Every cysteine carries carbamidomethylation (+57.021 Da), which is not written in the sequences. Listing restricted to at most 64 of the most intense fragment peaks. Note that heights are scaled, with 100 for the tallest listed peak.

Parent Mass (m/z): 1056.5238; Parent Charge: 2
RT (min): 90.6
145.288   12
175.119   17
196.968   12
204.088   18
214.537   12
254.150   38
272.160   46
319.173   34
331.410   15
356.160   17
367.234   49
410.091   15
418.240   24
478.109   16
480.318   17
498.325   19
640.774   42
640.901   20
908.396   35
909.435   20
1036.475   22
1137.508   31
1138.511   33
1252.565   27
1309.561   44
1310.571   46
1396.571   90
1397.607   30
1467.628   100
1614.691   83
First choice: GLTLLFASGDTGAGCWSVSGR
P(correct): 0.99
Precursor error: +10.6 ppm
Bonds covered: 11 of 20
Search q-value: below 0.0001
Neutral mass: 2111.033 Da
Peak labels: 175.119 [y1] | 254.150 [b3-H2O] | 272.160 [b3] | 319.173 [y3] | 367.234 [b4-H2O] | 418.240 [y4] | 480.318 [b5-H2O] | 498.325 [b5] | 908.396 [y8] | 1036.475 [y10] | 1137.508 [y11] | 1138.511 [y11 M+1] | 1309.561 [y13] | 1310.571 [y13 M+1] | 1396.571 [y14] | 1467.628 [y15] | 1614.691 [y16]

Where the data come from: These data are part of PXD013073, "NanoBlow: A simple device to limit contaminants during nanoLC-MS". Sampled organism(s): Mus musculus. Whole mouse brain lysed in SDC, reduced/alkylated, trypsin digested, HLB-SPE cleanup; Easy-nLC 1000 with 7 cm C18-AQ column, 12 or 120 min gradients, Q Exactive positive mode, top-15 DDA HCD. Conditions of this sample: material: brain tryptic digest; dose: 100 ng peptide injected. The digesting enzyme was trypsin. Spectra were acquired by HCD fragmentation; the instrument was Q Exactive.